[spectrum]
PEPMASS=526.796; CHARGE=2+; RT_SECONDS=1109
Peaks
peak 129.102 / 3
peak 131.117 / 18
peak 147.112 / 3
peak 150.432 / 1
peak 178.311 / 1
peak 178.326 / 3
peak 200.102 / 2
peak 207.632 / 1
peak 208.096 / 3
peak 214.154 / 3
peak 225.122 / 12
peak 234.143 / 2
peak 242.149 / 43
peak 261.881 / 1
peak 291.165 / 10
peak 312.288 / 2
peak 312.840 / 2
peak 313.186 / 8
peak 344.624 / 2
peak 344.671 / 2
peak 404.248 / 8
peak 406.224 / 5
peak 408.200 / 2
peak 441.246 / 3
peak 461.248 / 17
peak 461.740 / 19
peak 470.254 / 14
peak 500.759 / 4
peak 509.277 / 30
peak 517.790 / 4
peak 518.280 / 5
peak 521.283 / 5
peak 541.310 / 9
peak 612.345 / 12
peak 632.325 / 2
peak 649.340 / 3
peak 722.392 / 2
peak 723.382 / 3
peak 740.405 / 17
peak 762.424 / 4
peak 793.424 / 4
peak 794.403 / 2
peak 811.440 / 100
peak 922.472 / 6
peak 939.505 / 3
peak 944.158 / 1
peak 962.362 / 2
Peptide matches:
1) LQAQAHIGSK [0.99]
Modifications: none; Molecular formula: C45H77N15O14; Theoretical neutral mass: 1051.5774 Da; Explained intensity: 81%; Cleavages seen: 9 of 9; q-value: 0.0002; From protein: Small ribosomal subunit protein uS2 (FGENESH: predicted gene_3.346, A0A061AVR2); Taxon: Rhodotorula toruloides; Cleavage: one end was not made by the enzyme
Peaks accounted for: y1-H2O (129.10); y1 (147.11); internal QA (200.10); a2 (214.15); b2-NH3 (225.12); y2 (234.14); b2 (242.15); y3 (291.17); b3 (313.19); y4 (404.25); y8++ (406.22); internal AQAH (408.20); b4 (441.25); y9-H2O++ (461.25); y9-NH3++ (461.74); y9++ (470.25); prec-H2O++ (517.79); prec-NH3++ (518.28); y5 (541.31); y6 (612.35); b6 (649.34); y7-H2O (722.39); y7-NH3 (723.38); y7 (740.41); b7 (762.42); y8-H2O (793.42); y8-NH3 (794.40); y8 (811.44); y9-NH3 (922.47); y9 (939.51)

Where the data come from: The study covers Yarrowia lipolytica and Rhodotorula toruloides. Proteolysis: trypsin. Peptides were fragmented with HCD.